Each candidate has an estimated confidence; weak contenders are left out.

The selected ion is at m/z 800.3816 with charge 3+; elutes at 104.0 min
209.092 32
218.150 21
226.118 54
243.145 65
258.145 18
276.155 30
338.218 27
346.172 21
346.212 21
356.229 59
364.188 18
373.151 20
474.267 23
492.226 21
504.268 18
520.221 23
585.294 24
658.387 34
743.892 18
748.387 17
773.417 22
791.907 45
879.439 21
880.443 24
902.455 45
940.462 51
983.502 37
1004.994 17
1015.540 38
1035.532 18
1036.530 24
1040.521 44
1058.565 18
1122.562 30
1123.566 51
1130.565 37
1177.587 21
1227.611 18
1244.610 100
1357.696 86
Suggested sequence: FPM[+15.9949]GAPYTGGNIHGPPLGDLDEK
Certainty: fairly confident
Mods: oxidation on M3 | Monoisotopic mass: 2398.1263 Da | Error: -1.4 ppm | Matched intensity: 21% | Bonds covered: 7 of 22 | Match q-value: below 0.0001 | Observed mass: 2398.123 Da | Order not shown by the fragments: F1-A5, P6-I12, P15-D19, E22-K23
Annotation: 940.462 [y18^2] | 1040.521 [y10] | 983.502 [y9] | 276.155 [y2] | 520.221 [b5] | 492.226 [a5] | 1177.587 [y11] | 258.145 [y2-18] | 504.268 [y4] | 1004.994 [b20^2]
Likely also present: NKLNDLEDALQQAK [z=2] - 218.150 [y2] | 243.145 [b2] | 356.229 [b3] | 474.267 [y4] | 585.294 [b5] | 658.387 [y6] | 773.417 [y7] | 902.455 [y8] | 1015.540 [y9] | 1130.565 [y10] | 1244.610 [y11] | 1357.696 [y12]

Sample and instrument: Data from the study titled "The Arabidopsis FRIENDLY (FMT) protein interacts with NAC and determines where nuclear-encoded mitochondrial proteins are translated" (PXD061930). In terms of species, the sample is from Arabidopsis thaliana. The study asks which proteins are near the Arabidopsis FRIENDLY (FMT) protein during translation, using TurboID proximity labelling. Seedlings expressing Turbo-FMT or the Turbo-YFP control were labelled with biotin, with or without prior cycloheximide to block translation. Biotinylated proteins were purified and identified by LC-MS/MS. Experimental condition: material: seedlings; time: 8 days growth, 6 h biotin labelling; medium: liquid medium; extract: streptavidin-purified biotinylated proteins, on-bead trypsin digest. The proteins were cleaved with trypsin. The instrument used was Q Exactive Plus.